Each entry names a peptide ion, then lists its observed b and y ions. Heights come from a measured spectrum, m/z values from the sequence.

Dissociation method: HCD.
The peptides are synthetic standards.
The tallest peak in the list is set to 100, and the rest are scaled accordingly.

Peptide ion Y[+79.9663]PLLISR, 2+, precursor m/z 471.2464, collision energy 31
175.119:10 <y1>
262.151:26 <y2>
341.090:30 <b2>
349.732:68 <y6^2>
375.235:69 <y3>
454.174:16 <b3>
488.319:100 <y4>
567.258:8 <b4>
601.403:73 <y5>
698.456:17 <y6>

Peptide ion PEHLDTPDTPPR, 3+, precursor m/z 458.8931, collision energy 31
175.119:24 <y1>
185.116:17 <y3^2>
227.103:5 <b2>
235.640:4 <y4^2>
239.126:1 <b4^2>
272.172:24 <y2>
296.640:51 <b5^2>
341.680:42 <y6^2>
347.164:15 <b6^2>
364.162:31 <b3>
369.224:92 <y3>
392.203:5 <y7^2>
395.690:3 <b7^2>
453.204:7 <b8^2>
470.272:100 <y4>
477.246:12 <b4>
552.254:2 <b10^2>
574.788:2 <y10^2>
585.299:54 <y5>
592.273:39 <b5>
639.310:2 <y11^2>
682.352:36 <y6>
693.320:31 <b6>
783.400:2 <y7>
898.427:1 <y8>
905.400:8 <b8>

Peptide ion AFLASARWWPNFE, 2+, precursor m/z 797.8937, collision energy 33
148.060:10 <y1>
219.113:54 <b2>
295.129:24 <y2>
332.197:25 <b3>
409.172:6 <y3>
506.225:59 <y4>
717.404:20 <b7>
903.484:27 <b8>
1034.484:7 <y7>
1089.563:100 <b9>
1105.521:7 <y8>
1192.553:28 <y9>
1263.591:31 <y10>
1300.659:19 <b11>
1376.675:12 <y11>

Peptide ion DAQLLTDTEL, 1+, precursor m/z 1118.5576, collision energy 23
315.130:31 <b3>
428.214:67 <b4>
541.298:100 <b5>
578.267:20 <y5>
642.346:53 <b6>
691.351:21 <y6>
757.373:16 <b7>
858.420:69 <b8>
987.463:63 <b9>

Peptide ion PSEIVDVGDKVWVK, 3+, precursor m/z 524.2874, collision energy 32
147.113:62 <y1>
185.092:33 <b2>
246.181:22 <y2>
314.135:47 <b3>
330.216:7 <y5^2>
387.729:6 <y6^2>
416.240:27 <y7^2>
427.219:44 <b4>
432.261:27 <y3>
465.774:100 <y8^2>
523.287:16 <y9^2>
526.287:15 <b5>
531.329:18 <y4>
570.301:4 <b11^2>
572.822:30 <y10^2>
629.364:22 <y11^2>
641.314:48 <b6>
659.424:13 <y5>
663.340:3 <b12^2>
693.885:18 <y12^2>
712.875:1 <b13^2>
737.401:45 <y13^2>
740.383:4 <b7>
774.451:9 <y6>
797.404:2 <b8>
831.472:51 <y7>
912.431:2 <b9>
930.541:13 <y8>
1040.526:2 <b10>
1045.568:30 <y9>
1139.594:3 <b11>
1144.636:17 <y10>
1257.720:3 <y11>

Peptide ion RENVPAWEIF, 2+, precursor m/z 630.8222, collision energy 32
166.086:11 <y1>
279.170:12 <y2>
298.661:2 <b5^2>
400.194:2 <b3>
427.219:5 <b7^2>
491.741:3 <b8^2>
499.262:20 <b4>
667.352:37 <b6>
853.432:34 <b7>
982.474:100 <b8>
1095.558:6 <b9>

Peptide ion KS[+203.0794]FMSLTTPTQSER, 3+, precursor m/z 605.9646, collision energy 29
175.119:5 <y1>
359.180:57 <y6^2>
391.194:5 <y3>
409.704:10 <y7^2>
519.252:9 <y4>
620.300:15 <y5>
699.340:8 <y12^2>
717.353:100 <y6>
818.400:20 <y7>
897.439:8 <b6>
919.448:19 <y8>
998.486:1 <b7>
1032.532:3 <y9>
1119.564:7 <y10>
1250.604:3 <y11>
1397.673:3 <y12>

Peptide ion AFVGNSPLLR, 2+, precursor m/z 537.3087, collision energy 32
175.119:7 <y1>
219.113:55 <b2>
288.203:2 <y2>
318.181:3 <b3>
375.203:1 <b4>
428.256:2 <y8^2>
498.340:19 <y4>
585.372:15 <y5>
699.415:17 <y6>
756.436:100 <y7>
855.505:55 <y8>

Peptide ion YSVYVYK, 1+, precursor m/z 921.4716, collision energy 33
147.113:30 <y1>
251.103:29 <b2>
310.176:93 <y2>
350.171:100 <b3>
409.245:39 <y3>
513.234:54 <b4>
572.308:40 <y4>
612.303:9 <b5>
671.376:10 <y5>
758.408:4 <y6>

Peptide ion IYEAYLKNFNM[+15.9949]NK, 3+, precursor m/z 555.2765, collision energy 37
147.113:43 <y1>
261.156:57 <y2>
277.155:71 <b2>
406.197:14 <b3>
408.191:36 <y3>
456.224:36 <y7^2>
477.234:21 <b4>
512.766:21 <y8^2>
522.234:43 <y4>
594.298:21 <y9^2>
629.816:29 <y10^2>
669.302:43 <y5>
694.337:21 <y11^2>
775.869:14 <y12^2>
783.345:100 <y6>
911.440:71 <y7>
1024.524:36 <y8>
1187.588:14 <y9>
1258.625:7 <y10>

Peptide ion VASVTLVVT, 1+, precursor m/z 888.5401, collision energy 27
171.113:3 <b2>
219.134:10 <y2>
258.145:11 <b3>
318.202:3 <y3>
357.213:10 <b4>
431.286:2 <y4>
458.261:16 <b5>
532.334:6 <y5>
571.345:100 <b6>
670.413:97 <b7>
769.482:31 <b8>

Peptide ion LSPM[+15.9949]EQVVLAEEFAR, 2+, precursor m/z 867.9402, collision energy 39
175.119:39 <y1>
201.123:4 <b2>
246.156:11 <y2>
298.176:1 <b3>
393.224:36 <y3>
445.212:2 <b4>
522.267:34 <y4>
651.310:22 <y5>
722.347:61 <y6>
767.882:3 <y13^2>
801.381:1 <b7>
835.431:78 <y7>
934.499:100 <y8>
1033.568:59 <y9>
1161.626:35 <y10>
1290.669:51 <y11>
1437.704:2 <y12>

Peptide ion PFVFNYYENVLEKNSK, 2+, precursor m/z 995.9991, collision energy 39
147.113:4 <y1>
234.145:7 <y2>
245.128:100 <b2>
344.197:27 <b3>
348.188:16 <y3>
476.283:16 <y4>
491.265:6 <b4>
605.325:12 <y5>
718.409:8 <y6>
768.372:2 <b6>
817.478:2 <y7>
1060.563:2 <y9>
1223.627:3 <y10>

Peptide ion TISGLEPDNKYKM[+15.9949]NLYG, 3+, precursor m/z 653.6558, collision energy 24
215.139:26 <b2>
239.103:3 <y2>
302.171:3 <b3>
359.193:2 <b4>
573.784:2 <y9^2>
679.824:11 <y11^2>
744.345:4 <y12^2>
800.887:2 <y13^2>
829.398:9 <y14^2>
860.932:2 <b15^2>
872.914:100 <y15^2>
1358.641:2 <y11>